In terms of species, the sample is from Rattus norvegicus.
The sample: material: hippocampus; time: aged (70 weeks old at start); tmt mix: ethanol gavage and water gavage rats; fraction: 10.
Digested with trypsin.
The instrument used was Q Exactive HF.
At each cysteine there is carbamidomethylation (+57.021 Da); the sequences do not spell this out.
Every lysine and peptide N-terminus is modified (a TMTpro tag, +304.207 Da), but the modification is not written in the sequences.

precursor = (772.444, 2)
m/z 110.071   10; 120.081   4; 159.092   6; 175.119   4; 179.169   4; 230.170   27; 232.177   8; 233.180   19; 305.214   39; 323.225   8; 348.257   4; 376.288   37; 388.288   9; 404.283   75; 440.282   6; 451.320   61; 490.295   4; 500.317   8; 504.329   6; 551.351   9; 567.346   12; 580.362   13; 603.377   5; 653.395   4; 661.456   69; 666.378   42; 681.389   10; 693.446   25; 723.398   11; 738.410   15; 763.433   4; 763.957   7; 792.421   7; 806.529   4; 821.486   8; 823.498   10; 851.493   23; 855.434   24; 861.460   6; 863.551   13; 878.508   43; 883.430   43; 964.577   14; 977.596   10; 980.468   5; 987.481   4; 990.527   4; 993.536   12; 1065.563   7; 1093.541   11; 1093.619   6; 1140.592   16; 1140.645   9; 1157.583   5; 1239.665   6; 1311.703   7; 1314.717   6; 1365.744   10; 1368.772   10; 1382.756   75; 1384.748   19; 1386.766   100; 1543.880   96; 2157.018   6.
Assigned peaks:
- 120.081: immonium F
- 305.214: whole tag
- 376.288: a1
- 404.283: b1
- 451.320: y1
- 551.351: b2
- 661.456: y3
- 666.378: b3
- 723.398: b4
- 763.433: precursor-H2O 2+
- 821.486: y4
- 855.434: a5
- 878.508: y5
- 883.430: b5
- 993.536: y6
- 1543.880: precursor
Ranked matches:
  VFDGCPLK (99%)
Mods: only the fixed ones | Elemental formula: C58[13C]14H116N12[15N]4O18S | Intensity explained: 49% | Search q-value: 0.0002 | Organism: Rattus norvegicus | Precursor neutral mass: 1542.873 Da | Residues the ladder does not order: P6-L7